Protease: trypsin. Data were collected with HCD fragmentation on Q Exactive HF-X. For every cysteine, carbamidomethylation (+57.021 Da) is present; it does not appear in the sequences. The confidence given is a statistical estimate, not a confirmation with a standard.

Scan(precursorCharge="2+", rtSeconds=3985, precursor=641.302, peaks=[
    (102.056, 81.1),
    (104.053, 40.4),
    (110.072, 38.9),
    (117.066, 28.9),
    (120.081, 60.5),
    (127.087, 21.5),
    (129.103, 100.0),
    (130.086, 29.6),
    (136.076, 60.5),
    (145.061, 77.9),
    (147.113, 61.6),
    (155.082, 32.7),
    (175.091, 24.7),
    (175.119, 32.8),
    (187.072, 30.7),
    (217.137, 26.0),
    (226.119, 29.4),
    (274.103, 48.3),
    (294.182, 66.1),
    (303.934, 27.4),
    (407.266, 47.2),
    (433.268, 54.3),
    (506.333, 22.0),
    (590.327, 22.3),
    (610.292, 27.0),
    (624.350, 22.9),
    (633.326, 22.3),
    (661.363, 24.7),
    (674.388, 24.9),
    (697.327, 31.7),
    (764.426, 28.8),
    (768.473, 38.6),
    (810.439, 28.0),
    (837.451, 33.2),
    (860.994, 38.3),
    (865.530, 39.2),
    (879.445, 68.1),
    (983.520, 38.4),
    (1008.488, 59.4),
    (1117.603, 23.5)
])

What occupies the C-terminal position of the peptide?
Lysine, i.e. K.

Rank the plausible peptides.
SGEEDEEVLFK, probability 0.90

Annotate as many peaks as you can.
102.056 [imm E] | 117.066 [a2] | 120.081 [imm F] | 129.103 [y1-H2O] | 130.086 [y1-NH3] | 145.061 [b2] | 147.113 [y1] | 274.103 [b3] | 294.182 [y2] | 407.266 [y3] | 506.333 [y4] | 764.426 [y6] | 879.445 [y7] | 1008.488 [y8]

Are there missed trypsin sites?
There are none.

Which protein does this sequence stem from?
E3 SUMO-protein ligase RanBP2 (Ranbp2, Q9ERU9), residues 2754 to 2764.

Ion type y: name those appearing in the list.
y1, y2, y3, y4, y6, y7 and y8.